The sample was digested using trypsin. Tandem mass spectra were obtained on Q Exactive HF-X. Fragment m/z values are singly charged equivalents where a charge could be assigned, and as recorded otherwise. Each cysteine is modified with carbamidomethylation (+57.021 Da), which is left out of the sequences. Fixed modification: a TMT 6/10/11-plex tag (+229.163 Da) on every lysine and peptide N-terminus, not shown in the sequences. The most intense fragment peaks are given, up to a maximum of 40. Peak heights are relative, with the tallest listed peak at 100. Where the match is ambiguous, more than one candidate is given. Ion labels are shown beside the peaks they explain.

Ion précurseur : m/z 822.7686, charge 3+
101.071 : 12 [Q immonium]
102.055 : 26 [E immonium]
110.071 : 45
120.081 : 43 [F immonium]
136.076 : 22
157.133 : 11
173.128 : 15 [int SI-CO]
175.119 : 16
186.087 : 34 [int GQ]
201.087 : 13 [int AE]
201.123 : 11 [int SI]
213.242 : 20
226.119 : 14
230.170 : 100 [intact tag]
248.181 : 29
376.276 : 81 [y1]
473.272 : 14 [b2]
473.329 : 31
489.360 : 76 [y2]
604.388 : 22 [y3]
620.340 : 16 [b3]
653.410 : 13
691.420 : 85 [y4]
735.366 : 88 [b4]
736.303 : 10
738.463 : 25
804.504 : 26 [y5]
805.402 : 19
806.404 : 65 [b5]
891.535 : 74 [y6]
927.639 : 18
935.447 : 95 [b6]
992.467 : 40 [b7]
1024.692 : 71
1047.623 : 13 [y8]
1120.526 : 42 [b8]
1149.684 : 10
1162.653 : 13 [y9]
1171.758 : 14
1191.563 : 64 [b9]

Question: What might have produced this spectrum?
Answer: GWFDAEGQALDGVSISDLK
Probability: 0.99

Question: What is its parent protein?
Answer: Replication protein A 70 kDa DNA-binding subunit (RPA1, P27694), residues 413 to 431.

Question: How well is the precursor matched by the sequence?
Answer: m/z (calc) = 822.7687; error = -0.2 ppm.

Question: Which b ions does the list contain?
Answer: b2, b3, b4, b5, b6, b7, b8 and b9.

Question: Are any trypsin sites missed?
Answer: None present.